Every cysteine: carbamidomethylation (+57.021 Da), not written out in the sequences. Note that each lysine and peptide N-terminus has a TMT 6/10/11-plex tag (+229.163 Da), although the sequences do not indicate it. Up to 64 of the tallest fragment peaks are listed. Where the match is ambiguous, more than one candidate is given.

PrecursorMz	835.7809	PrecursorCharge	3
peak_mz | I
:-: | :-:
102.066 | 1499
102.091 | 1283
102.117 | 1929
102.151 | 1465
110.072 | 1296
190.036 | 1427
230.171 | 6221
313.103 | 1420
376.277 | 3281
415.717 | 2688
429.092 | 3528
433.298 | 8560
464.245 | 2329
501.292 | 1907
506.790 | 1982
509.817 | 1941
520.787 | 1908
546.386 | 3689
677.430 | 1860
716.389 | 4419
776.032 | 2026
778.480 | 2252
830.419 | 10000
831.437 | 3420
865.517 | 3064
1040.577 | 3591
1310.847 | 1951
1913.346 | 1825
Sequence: VGDSQNPLLSDGDLSTMIGK
Conf.: 0.99
Modifications: only the fixed ones; Protein: Transcription initiation factor IIB (Gtf2b, P62916); Residues the ladder does not order: V1-D3, S4-Q5, P7-L8, L9-L14
What each peak is:
376.277  y1
433.298  y2
546.386  y3
677.430  y4
778.480  y5
865.517  y6
501.292  b3
716.389  b5
830.419  b6
1040.577  b8
230.171  whole tag

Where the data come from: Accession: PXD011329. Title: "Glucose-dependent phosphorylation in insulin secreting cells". The material is from Rattus norvegicus. Experimental condition: strain: INS-1E; material: cell lysate; medium: Krebs-Ringer bicarbonate HEPES buffer; multiplexed conditions: high glucose 16.7 mM and low glucose 2.5 mM at 5, 30 and 60 min. Protease for the digest: trypsin. Spectra were acquired on LTQ Orbitrap Elite.